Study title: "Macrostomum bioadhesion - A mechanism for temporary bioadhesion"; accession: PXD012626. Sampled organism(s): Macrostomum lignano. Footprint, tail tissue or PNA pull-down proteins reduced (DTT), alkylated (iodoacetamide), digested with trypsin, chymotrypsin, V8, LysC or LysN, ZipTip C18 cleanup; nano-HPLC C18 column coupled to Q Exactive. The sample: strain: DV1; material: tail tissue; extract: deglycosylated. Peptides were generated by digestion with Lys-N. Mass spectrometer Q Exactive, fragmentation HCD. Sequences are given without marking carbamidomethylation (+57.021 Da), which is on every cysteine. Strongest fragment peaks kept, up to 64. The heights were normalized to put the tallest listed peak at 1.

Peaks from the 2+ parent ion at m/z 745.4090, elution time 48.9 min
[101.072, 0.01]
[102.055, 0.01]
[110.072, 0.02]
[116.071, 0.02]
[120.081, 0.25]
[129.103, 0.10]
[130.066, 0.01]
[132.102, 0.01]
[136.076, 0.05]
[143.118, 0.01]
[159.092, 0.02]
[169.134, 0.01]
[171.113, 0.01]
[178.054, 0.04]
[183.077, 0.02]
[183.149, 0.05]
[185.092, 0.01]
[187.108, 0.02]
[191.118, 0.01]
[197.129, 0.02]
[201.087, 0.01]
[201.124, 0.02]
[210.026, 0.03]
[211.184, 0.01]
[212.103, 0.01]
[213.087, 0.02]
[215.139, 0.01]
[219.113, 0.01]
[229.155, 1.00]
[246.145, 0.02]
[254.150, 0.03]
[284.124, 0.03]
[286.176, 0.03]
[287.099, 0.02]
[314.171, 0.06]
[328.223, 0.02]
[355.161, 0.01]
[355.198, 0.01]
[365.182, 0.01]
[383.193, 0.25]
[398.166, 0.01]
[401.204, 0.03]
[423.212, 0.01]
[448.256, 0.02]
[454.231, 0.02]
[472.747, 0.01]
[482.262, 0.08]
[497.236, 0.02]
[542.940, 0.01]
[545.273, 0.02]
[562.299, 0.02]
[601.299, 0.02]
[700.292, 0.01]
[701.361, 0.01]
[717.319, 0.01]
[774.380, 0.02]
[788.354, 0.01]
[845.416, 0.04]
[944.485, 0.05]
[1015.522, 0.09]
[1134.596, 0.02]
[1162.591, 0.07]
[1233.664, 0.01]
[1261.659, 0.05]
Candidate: KVGYNPDAVAFVPI
Probability: 99%
Could also be: none close
Chemical formula: C71H108N16O19 | Error: +3.9 ppm | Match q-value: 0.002 | Neutral mass: 1488.803 Da | Peptide ends: one end was not made by the enzyme
Fragment annotation:
120.08  Imm-F
132.10  y1
136.08  Imm-Y
143.12  int. AV-CO
169.13  int. VP-CO
171.11  int. AV
185.09  int. PD-CO
191.12  int. AF-CO
197.13  int. VP
212.10  int. NP
213.09  int. PD
219.11  int. AF
229.16  y2
284.12  int. PDA
328.22  y3
383.19  int. PDAV
398.17  int. NPDA
423.21  b8++
448.26  b4
454.23  int. PDAVA
472.75  b9++
545.27  b5-NH3
562.30  b5
601.30  int. PDAVAF
774.38  b7
845.42  b8
944.49  b9
1015.52  b10
1134.60  a11
1162.59  b11
1233.66  a12
1261.66  b12